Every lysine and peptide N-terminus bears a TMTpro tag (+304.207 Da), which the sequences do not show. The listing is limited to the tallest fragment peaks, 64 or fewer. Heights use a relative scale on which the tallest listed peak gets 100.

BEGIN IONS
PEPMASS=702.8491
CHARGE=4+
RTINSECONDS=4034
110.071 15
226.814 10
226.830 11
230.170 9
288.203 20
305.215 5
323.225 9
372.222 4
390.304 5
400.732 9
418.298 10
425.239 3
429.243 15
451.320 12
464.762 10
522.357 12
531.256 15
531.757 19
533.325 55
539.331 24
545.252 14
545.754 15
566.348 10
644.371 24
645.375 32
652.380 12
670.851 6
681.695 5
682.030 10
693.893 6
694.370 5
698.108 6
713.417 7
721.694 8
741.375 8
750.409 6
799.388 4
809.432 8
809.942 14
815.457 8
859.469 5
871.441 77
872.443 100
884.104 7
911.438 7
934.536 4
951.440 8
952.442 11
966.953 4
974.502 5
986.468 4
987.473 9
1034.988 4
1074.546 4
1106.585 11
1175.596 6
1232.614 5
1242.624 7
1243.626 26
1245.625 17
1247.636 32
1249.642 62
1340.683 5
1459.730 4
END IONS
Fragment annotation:
451.320,y1+
566.348,y2+
713.417,y3+
799.388,y11++
911.438,y13++
741.375,b4+
1074.546,b7+
966.953,b15++
110.071,immonium H
305.215,cleaved tag
Best candidate: DGYTFVSHQQEVGTGYFDK with a sodium ion in place of a proton (+21.982 Da) (unlocalised)
Confidence: possible
Lower-ranked matches: none

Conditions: Proteolytic enzyme: trypsin. Acquisition instrument: Orbitrap Fusion Lumos.